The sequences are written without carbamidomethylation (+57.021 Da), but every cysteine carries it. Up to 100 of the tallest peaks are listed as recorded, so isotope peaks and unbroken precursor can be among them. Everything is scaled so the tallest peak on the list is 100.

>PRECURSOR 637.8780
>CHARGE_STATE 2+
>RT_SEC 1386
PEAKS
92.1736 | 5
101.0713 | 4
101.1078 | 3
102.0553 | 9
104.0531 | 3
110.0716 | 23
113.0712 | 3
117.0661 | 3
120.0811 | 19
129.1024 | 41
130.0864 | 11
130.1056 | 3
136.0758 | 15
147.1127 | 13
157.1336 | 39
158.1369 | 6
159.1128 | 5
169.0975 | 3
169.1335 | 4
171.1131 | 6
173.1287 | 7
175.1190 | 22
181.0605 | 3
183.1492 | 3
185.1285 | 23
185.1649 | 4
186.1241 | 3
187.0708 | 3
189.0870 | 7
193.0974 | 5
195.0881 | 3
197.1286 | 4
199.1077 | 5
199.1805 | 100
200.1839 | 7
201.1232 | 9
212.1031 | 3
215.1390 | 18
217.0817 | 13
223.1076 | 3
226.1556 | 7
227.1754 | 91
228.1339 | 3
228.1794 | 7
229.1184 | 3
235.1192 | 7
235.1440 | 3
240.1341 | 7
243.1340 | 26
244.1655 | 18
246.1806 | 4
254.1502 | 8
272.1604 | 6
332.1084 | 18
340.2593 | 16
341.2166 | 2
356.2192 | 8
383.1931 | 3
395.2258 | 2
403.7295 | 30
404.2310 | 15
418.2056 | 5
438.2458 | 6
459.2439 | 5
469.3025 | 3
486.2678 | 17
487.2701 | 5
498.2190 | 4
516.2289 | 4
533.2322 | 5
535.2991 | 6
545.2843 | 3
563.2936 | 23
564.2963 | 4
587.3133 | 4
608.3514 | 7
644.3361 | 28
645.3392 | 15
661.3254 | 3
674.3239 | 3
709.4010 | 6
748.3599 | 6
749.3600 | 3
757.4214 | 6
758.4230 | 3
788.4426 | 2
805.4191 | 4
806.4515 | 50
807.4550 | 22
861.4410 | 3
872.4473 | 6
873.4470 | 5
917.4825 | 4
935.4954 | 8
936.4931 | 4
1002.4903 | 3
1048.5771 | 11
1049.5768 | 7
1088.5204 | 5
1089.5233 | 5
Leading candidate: LIIEPTGLGHPK
Estimated confidence: 99%
Mods: none | Elemental formula: C59H99N15O16 | Mass error: +1.6 ppm | Explained intensity: 60% | Protein: Cobalamin synthesis protein (VSAL_II0670, B6ERU0) | Residues: 94-105 | Protein's organism: Aliivibrio salmonicida | Observed mass: 1273.741 Da | Stretches of unproven order: G7-L8, G9-H10
Explained peaks:
y1 147.1127
y2 244.1655
y4 438.2458
y6 608.3514
y7 709.4010
y8 806.4515
y8²⁺ 403.7295
y9 935.4954
y10 1048.5771
b2 227.1754
b3 340.2593
b4 469.3025
y1-H2O 129.1024
y1-NH3 130.0864
y2-H2O 226.1556
y8-H2O 788.4426
y9-H2O 917.4825
y9-H2O²⁺ 459.2439
a2 199.1805
int. GL 171.1131
int. GH 195.0881
int. PT 199.1077
int. IE-CO 215.1390
int. GLG 228.1339
int. HP 235.1192
int. IE 243.1340
int. IIE 356.2192
int. PTGLGH 563.2936
K immonium 101.1078
E immonium 102.0553
H immonium 110.0716
y1-H2O 13C 130.1056
a2 13C 200.1839
b2 13C 228.1794
y8²⁺ 13C 404.2310
int. PTGLGH 13C 564.2963
y8 13C 807.4550
y9 13C 936.4931
y10 13C 1049.5768
Apparently also in the isolation window: ALSEDIGTPVDR, charge 2, m/z 636.83; its peaks: y1 175.1190, b2 185.1285, b3 272.1604, y4 486.2678, b5 516.2289, y5 587.3133, y6 644.3361, y7 757.4214, y8 872.4473, y10 1088.5204

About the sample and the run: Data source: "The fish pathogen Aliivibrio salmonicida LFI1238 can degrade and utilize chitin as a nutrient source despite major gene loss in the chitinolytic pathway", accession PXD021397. Sample source (organism): Aliivibrio salmonicida LFI1238. The proteins underwent trypsin digestion. Fragmentation by HCD; spectra measured on Q Exactive.